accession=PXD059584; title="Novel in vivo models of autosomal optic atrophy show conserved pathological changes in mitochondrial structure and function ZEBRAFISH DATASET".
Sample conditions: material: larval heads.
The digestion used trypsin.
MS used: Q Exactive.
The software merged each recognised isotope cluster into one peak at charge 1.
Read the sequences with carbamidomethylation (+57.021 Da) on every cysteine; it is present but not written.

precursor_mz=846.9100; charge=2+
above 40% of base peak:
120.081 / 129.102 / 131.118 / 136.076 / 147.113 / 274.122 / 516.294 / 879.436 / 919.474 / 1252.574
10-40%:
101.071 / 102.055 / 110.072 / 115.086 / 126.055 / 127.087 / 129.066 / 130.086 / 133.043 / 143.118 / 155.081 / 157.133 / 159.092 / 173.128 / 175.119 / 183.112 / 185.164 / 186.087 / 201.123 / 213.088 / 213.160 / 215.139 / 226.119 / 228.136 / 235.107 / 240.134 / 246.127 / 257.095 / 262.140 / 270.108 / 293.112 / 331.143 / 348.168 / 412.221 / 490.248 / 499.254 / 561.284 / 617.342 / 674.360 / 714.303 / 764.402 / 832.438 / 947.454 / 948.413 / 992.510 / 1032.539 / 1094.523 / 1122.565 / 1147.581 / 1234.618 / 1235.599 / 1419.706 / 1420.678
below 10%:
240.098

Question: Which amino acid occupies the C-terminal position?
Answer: Residue: lysine (K).

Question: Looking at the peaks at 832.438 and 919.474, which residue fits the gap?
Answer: The residue matching the gap of 87.036 is serine (S), residue mass 87.032.

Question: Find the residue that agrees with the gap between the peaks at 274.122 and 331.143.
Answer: Here the gap is 57.021, a match for glycine (G) with its residue mass of 57.021.

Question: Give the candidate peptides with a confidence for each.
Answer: LCGQSDLSSALADLDK - secure

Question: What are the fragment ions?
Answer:
mz,ion
101.071,Q immonium
129.102,y1-H2O
130.086,y1-NH3
133.043,C(cam) immonium
147.113,y1
246.127,a2
262.140,y2
274.122,b2
331.143,b3
490.248,y4
561.284,y5
674.360,y6
832.438,y8
919.474,y9
948.413,b9
1032.539,y10
1147.581,y11
1234.618,y12
1419.706,y14

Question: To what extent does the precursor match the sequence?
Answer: Against the calculated m/z of 846.9091, the error is +1.1 ppm.

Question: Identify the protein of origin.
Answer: Bifunctional glutamate/proline--tRNA ligase (eprs1, A0A8M3ARK1), residues 88 to 103.

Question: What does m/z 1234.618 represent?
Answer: The m/z 1234.618 peak is y12, meaning the last 12 residues (SDLSSALADLDK), charge 1+.